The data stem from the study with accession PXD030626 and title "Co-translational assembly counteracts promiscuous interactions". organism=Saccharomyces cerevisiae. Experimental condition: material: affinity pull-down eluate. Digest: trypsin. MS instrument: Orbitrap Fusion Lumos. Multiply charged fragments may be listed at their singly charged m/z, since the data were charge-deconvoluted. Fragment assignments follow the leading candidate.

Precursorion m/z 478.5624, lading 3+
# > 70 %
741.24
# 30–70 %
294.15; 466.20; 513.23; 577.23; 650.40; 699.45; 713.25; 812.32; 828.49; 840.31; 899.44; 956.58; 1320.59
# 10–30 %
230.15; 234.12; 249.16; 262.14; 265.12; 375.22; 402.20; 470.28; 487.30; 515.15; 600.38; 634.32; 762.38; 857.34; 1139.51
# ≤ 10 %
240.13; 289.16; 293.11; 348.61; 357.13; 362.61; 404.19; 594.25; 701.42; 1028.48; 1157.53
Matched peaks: 262.14 [y2 +DK], 375.22 [y3 +L], 634.32 [y5 +QM], 762.38 [y6 +Q], 899.44 [y7 +H], 1028.48 [y8 +E], 1157.53 [y9 +E], 1320.59 [y10 +Y], 1139.51 [y9-H2O], 249.16 [a2]
Candidate peptides:
  LYEEHQQMLDK (99%)
Molecular formula: C62H96N16O21S; Monoisotopic mass: 1432.6657 Da; Bond coverage: 8 of 10; From protein: Pre-rRNA-processing protein IPI3 (IPI3, P53877); Position in protein: 544-554; Taxon: Saccharomyces cerevisiae; Neutral mass: 1432.665 Da; Residues the ladder does not order: Q7-M8, D10-K11